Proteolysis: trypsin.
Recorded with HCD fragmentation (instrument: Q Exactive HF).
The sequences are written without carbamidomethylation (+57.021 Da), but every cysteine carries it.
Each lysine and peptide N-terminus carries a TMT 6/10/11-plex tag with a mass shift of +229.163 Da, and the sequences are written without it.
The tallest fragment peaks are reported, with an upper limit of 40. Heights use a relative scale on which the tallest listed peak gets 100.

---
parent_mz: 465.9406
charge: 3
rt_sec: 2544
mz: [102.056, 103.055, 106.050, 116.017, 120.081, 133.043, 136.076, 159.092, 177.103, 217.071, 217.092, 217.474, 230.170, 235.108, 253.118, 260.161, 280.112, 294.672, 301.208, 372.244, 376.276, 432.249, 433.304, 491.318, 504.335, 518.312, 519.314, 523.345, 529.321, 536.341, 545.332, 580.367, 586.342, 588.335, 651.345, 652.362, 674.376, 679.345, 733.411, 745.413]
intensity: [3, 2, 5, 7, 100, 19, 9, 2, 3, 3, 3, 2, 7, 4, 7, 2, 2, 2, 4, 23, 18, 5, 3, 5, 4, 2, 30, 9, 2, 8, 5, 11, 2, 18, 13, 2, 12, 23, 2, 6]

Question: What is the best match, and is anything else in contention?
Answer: MAIEAAGFK
Certainty: 99%
Alternative assignments: none

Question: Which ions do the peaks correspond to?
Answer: 102.056 immonium E | 120.081 immonium F | 230.170 whole tag | 376.276 y1 | 432.249 b2 | 518.312 y8 2+ | 523.345 y2 | 545.332 b3 | 580.367 y3 | 674.376 b4 | 745.413 b5

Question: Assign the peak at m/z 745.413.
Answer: Ion: b5. m/z: 745.413. Corresponds to the first 5 residues (MAIEA), charge 1+.

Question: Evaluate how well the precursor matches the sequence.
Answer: Calc. m/z 465.9405, error +0.2 ppm.

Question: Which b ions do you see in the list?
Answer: b2, b3, b4 and b5.

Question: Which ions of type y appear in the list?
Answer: y1, y2, y3 and y8.